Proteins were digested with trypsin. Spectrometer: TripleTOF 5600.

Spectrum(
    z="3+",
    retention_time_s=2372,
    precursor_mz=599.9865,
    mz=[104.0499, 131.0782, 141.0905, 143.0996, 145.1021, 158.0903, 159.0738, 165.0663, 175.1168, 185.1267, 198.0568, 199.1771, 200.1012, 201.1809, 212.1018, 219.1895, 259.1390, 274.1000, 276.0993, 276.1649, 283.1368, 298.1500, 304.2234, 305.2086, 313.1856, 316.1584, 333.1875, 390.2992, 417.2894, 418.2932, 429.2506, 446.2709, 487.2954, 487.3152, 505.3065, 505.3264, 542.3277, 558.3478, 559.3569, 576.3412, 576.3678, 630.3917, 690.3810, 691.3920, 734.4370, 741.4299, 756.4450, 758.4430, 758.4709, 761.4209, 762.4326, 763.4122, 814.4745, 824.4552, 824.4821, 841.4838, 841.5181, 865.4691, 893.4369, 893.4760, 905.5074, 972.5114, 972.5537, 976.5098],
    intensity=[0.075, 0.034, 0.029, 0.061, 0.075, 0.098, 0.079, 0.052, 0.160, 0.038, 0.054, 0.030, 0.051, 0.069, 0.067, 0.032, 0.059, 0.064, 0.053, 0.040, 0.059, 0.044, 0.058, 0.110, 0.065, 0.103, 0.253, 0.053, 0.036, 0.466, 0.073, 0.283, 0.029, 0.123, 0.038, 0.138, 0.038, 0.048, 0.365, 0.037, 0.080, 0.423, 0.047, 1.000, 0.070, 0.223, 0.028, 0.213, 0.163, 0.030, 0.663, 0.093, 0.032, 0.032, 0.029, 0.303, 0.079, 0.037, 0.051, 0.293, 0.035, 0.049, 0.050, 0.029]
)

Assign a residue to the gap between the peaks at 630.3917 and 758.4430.
Measured gap 128.0513 versus residue mass 128.0586: a match to glutamine (Q).

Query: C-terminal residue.
R (arginine).

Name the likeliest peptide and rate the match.
1. [+304.2054]-ISADAMM[+15.9949]QALLGTR, 0.95

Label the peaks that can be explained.
y1 175.1168
y2 276.1649
y3 333.1875
y4 446.2709
y5 559.3569
y6 630.3917
y7 758.4430
b1 418.2932
b2 505.3264
b3 576.3678
b4 691.3920
b5 762.4326
b6 893.4760
y1-NH3 158.0903
y2-NH3 259.1390
y3-NH3 316.1584
y4-NH3 429.2506
y5-NH3 542.3277
y7-NH3 741.4299
y8-CH4SO 841.4838
b2-H2O 487.3152
b3-H2O 558.3478
b7-CH4SO 976.5098
a1 390.2992
a5 734.4370
a6 865.4691
int(AL) 185.1267
int(QA) 200.1012
int(M[+15.9949]Q) 276.0993
int(QAL) 313.1856
imm(M) 104.0499

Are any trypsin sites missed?
Zero.

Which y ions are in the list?
y1, y2, y3, y4, y5, y6 and y7.